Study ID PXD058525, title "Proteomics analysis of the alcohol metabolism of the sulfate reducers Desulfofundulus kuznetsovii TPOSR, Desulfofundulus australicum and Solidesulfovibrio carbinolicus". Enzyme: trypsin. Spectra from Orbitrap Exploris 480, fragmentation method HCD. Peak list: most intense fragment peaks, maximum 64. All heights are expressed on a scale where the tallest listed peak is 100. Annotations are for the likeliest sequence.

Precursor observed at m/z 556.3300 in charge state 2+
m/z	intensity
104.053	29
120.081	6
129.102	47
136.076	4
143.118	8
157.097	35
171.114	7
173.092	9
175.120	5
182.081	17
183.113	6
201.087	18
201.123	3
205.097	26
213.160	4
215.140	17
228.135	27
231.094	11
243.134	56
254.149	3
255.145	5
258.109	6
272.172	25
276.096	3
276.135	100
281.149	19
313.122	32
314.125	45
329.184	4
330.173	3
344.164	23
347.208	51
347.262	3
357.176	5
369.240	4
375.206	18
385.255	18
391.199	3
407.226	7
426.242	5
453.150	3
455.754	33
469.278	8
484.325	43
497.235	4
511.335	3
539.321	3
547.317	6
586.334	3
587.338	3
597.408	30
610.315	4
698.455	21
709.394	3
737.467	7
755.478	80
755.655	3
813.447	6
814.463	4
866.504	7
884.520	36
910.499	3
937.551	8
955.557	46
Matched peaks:
129.102: a2
143.118: VA-CO internal
157.097: b2
171.114: VA internal
173.092: AE-CO internal
175.120: y1
201.087: AE internal
213.160: IV internal
215.140: TI internal
228.135: b3
255.145: y2-NH3
258.109: AEG internal
272.172: y2
329.184: a4
357.176: b4
369.240: y7-H2O++
385.255: y3
469.278: y9-H2O++
484.325: y4
497.235: b6-H2O
547.317: parent-H2O++
597.408: y5
610.315: b7-H2O
698.455: y6
709.394: b8-H2O
737.467: y7-H2O
755.478: y7
866.504: y8-H2O
884.520: y8
955.557: y9
Peptide: GVAEGTIVIPR
ID confidence: 99%
Mods: none
Molecular formula: C49H86N14O15
Monoisotopic mass: 1110.6397 Da
Error: +5.2 ppm
Backbone bonds with an ion: 9 of 10
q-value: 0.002
Measured neutral mass: 1110.645 Da
Residues the ladder does not order: G1-V2